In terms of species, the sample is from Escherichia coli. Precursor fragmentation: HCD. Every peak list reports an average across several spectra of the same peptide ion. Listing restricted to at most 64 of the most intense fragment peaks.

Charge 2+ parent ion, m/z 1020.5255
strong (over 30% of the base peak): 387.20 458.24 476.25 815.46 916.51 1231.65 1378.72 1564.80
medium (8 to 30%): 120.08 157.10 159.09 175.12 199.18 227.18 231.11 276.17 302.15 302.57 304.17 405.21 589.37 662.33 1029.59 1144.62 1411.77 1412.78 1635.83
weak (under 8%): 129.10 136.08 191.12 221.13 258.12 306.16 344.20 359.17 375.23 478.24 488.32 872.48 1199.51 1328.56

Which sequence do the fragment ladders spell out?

The precursor has m/z 1020.5255 and charge 2+, which gives a neutral mass of 2039.036 Da.

Beginning at water plus a proton (19.018), read the y ions from the C-terminus:
y1 175.12: +156.10 = R
y2 276.17: +101.05 = T
y3 375.23: +99.06 = V
y4 488.32: +113.09 = L/I
y5 589.37: +101.05 = T
y7 815.46: +226.09 = a gap consistent with E + P
y8 916.51: +101.05 = T
y9 1029.59: +113.08 = L/I
y10 1144.62: +115.03 = D
y11 1231.65: +87.03 = S
y12 1378.72: +147.07 = F
y13 1564.80: +186.08 = W
y14 1635.83: +71.03 = A
MH+ exceeds the last y ion by 404.21, corresponding to an unassigned stretch

b ions, from the N-terminus, starting at a proton (1.007):
b(n) 157.10: +156.09 = a gap consistent with R, or G + V
b(n) 304.17: +147.07 = F
b(n) 405.21: +101.04 = T
b(n) 476.25: +71.04 = A
b(n) 662.33: +186.08 = W

Result: [gap 156.09]FTAWFSDLT[gap 226.09]TLVTR, incomplete where a mass is shown. Leu and Ile weigh the same, so both are written L.

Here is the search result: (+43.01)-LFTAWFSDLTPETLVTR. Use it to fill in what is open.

The gap of 156.09 is (+43.01)-L, calculated 156.090.
The gap of 226.09 is PE, calculated 226.095.
The whole peptide comes to 2039.036 Da, against 2039.036 measured.

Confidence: 0.99
Explained peaks: y1+ at 175.12, y2+ at 276.17, y3+ at 375.23, y4+ at 488.32, y5+ at 589.37, y7+ at 815.46, y8+ at 916.51, y9+ at 1029.59, y10+ at 1144.62, y11+ at 1231.65, y12+ at 1378.72, y13+ at 1564.80, y14+ at 1635.83, b1+ at 157.10, b2+ at 304.17, b3+ at 405.21, b4+ at 476.25, b5+ at 662.33, b3-H2O+ at 387.20, b4-H2O+ at 458.24, a1+ at 129.10, internal AW at 258.12, internal TAW at 359.17, imm F at 120.08, imm W at 159.09